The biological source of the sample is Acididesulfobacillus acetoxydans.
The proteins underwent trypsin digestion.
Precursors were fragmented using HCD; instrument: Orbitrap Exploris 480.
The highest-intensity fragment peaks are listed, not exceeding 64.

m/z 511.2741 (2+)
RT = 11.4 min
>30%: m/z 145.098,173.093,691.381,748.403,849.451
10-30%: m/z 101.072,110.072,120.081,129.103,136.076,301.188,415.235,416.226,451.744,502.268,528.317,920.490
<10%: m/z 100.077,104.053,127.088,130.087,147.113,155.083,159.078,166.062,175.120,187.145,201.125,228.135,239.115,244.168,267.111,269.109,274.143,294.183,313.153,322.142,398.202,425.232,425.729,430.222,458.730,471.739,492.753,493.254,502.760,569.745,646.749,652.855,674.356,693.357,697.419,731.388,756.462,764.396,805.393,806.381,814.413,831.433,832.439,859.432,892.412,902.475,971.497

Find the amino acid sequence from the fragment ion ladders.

The precursor ion at m/z 511.2741 carries charge 2+, so its neutral mass is 1020.534 Da.

Start at 19.018 (water plus a proton) and follow the y series from the C-terminus:
y1 147.113: +128.095 = K
y2 244.168: +97.055 = P
y3 301.188: +57.020 = G
y4 415.235: +114.047 = N
y5 528.317: +113.082 = L/I
y6 691.381: +163.064 = Y
y7 748.403: +57.022 = G
y8 849.451: +101.048 = T
y9 920.490: +71.039 = A
Whole peptide (MH+) minus the last y ion: 101.05 = T

The b series is read from the N-terminus and starts from a proton (1.007):
b2 173.093: +172.086 = a gap (could be A + T, in either order)
b3 274.143: +101.050 = T

Sequence matched: TATGYLNGPK (theoretical mass 1020.524 Da). The masses do not tell L from I, so that choice is not read from the ladders.

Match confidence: 0.99
What each peak is:
129.103: y1-H2O
130.087: y1-NH3
136.076: imm Y
145.098: a2
147.113: y1
155.083: b2-H2O
159.078: internal TG
173.093: b2
228.135: internal LN
244.168: y2
274.143: b3
301.188: y3
313.153: b4-H2O
322.142: internal TGY
398.202: y4-NH3
415.235: y4
416.226: y8-H2O²⁺
425.232: y8²⁺
451.744: y9-H2O²⁺
502.268: p-H2O²⁺
502.760: p-NH3²⁺
528.317: y5
674.356: y6-NH3
691.381: y6
748.403: y7
831.433: y8-H2O
849.451: y8
902.475: y9-H2O
920.490: y9